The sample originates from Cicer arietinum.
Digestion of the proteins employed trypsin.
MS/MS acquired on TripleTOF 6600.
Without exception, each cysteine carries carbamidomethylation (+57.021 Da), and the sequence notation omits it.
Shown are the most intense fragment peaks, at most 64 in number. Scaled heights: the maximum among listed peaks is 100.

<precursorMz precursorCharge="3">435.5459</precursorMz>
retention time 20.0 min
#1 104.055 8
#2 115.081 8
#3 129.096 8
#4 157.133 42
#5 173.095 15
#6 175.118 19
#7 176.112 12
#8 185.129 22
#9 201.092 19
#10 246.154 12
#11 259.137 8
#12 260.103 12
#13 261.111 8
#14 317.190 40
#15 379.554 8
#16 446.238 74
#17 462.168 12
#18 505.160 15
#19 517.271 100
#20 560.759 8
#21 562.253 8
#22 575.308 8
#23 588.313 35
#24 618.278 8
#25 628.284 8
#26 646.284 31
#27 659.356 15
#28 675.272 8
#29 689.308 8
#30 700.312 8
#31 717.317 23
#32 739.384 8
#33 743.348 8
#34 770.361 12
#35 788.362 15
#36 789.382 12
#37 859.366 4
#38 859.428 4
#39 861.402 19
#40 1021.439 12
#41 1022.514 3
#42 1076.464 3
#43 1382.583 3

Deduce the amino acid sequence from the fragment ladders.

The precursor at m/z 435.5459, charge 3+, has a neutral mass of 1303.616 Da.

y ladder, starting at 19.018 for water plus a proton, read from the C-terminus:
y1 175.118: +156.100 = R
y2 246.154: +71.036 = A
y3 317.190: +71.036 = A
y4 446.238: +129.048 = E
y5 517.271: +71.033 = A
y6 588.313: +71.042 = A
y7 659.356: +71.043 = A
y9 861.402: +202.046 = a gap, perhaps D + S
y10 1021.439: +160.037 = C(+57.02)
Taking the last y ion from MH+ leaves 283.18 = a gap, left open

b series, read from the N-terminus, beginning at a proton (1.007):
b2 185.129: +184.122 = a gap, perhaps A + L/I
b? 646.284: +461.155 = a gap, left open
b? 717.317: +71.033 = A
b? 788.362: +71.045 = A

Between the cleavages of b 185.129 and y 1021.439, by the precursor mass: 99.06 = V

Reading, N- to C-terminus: <184.122>VC<202.046>AAAEAAR (unresolved stretches are given as masses).

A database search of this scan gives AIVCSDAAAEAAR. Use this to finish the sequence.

Gap 184.122 -> AI (184.121)
Gap 202.046 -> SD (202.059)
Its calculated mass is 1303.619 Da, and the precursor gives 1303.616.

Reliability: almost certain, 99%
Peak labels: a2 157.133 | y1 175.118 | b2 185.129 | y2 246.154 | y5++ 259.137 | int. VC 260.103 | y3 317.190 | y4 446.238 | y5 517.271 | y11++ 560.759 | y6 588.313 | b6-H2O 628.284 | b6 646.284 | y7 659.356 | b7 717.317 | b8-H2O 770.361 | b8 788.362 | y9 861.402 | y10 1021.439